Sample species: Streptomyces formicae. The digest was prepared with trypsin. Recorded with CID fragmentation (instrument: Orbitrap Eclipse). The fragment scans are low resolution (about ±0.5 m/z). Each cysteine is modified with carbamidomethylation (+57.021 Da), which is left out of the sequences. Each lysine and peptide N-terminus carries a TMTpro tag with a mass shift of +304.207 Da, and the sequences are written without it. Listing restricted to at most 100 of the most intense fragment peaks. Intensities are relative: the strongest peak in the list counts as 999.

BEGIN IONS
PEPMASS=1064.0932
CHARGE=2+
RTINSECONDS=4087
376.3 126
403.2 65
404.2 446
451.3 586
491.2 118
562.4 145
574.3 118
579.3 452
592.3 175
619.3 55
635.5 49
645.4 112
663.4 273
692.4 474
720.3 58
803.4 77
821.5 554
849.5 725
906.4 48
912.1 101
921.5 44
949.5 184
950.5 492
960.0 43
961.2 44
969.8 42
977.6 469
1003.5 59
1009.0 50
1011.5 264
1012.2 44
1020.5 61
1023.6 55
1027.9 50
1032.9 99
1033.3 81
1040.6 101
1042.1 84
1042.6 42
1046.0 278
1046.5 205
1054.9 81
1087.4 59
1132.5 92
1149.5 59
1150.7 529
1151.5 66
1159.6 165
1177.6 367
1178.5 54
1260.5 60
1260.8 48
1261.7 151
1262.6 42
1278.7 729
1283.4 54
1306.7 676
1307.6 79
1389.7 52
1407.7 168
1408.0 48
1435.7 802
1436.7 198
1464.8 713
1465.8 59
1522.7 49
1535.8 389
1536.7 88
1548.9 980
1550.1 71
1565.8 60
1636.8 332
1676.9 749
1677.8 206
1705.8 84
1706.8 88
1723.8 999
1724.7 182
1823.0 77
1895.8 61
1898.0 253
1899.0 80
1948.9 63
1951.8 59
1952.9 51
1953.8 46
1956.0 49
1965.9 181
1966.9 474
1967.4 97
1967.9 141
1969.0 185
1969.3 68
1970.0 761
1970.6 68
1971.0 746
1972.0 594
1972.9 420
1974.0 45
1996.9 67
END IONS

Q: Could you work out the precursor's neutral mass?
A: Evaluating 2 × (m/z − 1.00728) gives 2126.172 Da.

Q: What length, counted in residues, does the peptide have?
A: 14 residues.

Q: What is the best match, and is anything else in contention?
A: VSTAGEQSLEELQK, probability 99%

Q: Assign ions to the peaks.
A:
376.3: a1
404.2: b1
451.3: y1
491.2: b2
562.4: y2-NH3
574.3: b3-H2O
579.3: y2
592.3: b3
635.5: a4
645.4: b4-H2O
663.4: b4
692.4: y3
720.3: b5
803.4: y4-H2O
821.5: y4
849.5: b6
949.5: a7
950.5: y5
977.6: b7
1046.5: b8-H2O
1054.9: precursor-H2O++
1150.7: y7
1151.5: y7 M+1
1159.6: b9-H2O
1177.6: b9
1178.5: b9 M+1
1260.8: y8-H2O
1261.7: y8-NH3
1262.6: y8-NH3 M+1
1278.7: y8
1306.7: b10
1307.6: b10 M+1
1389.7: y9-H2O
1407.7: y9
1435.7: b11
1436.7: b11 M+1
1464.8: y10
1465.8: y10 M+1
1535.8: y11
1536.7: y11 M+1
1548.9: b12
1636.8: y12
1676.9: b13
1677.8: b13 M+1
1705.8: y13-H2O
1723.8: y13
1724.7: y13 M+1

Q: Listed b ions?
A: b1, b2, b3, b4, b5, b6, b7, b9, b10, b11, b12 and b13.

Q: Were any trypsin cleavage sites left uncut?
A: None present.

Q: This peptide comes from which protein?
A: Flavin-dependent thymidylate synthase (thyX, A0A291QGQ0), residues 37 to 50.

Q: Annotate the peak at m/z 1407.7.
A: m/z 1407.7 is labelled y9, which refers to the last 9 residues (EQSLEELQK), charge 1+.